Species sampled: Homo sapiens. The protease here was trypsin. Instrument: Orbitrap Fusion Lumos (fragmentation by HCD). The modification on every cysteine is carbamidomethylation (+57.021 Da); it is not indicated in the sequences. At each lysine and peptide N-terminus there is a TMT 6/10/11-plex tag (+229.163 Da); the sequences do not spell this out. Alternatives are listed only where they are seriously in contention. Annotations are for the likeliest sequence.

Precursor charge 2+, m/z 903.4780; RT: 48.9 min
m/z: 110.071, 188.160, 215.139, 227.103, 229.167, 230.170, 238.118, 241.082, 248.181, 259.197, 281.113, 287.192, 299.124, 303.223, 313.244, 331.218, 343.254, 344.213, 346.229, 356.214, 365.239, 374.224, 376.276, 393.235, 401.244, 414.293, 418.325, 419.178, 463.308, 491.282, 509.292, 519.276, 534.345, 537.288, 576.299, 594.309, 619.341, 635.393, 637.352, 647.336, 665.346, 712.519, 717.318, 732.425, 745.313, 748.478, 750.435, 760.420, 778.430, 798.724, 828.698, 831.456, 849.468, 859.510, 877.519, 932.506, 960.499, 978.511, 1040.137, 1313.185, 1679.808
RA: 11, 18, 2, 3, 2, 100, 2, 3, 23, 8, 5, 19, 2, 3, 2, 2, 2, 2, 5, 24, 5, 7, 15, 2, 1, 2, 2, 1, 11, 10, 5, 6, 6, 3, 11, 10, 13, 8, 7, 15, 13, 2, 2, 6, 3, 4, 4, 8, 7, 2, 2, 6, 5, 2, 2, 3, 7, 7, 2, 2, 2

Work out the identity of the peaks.
- 230.170: whole tag
- 356.214: b2-H3PO4
- 287.192: b1
- 376.276: y1
- 647.336: b5-H3PO4
- 463.308: y2
- 576.299: b4-H3PO4
- 760.420: b6-H3PO4
- 635.393: y4
- 259.197: a1
- 960.499: b8-H3PO4
- 519.276: b3-H3PO4
- 534.345: y3
- 831.456: b7-H3PO4
- 748.478: y5
- 745.313: b5
- 859.510: y6-H2O
- 717.318: a5
- 877.519: y6

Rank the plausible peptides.
GS(ph)YGALAEITASK (95%)

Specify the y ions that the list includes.
y1, y2, y3, y4, y5 and y6.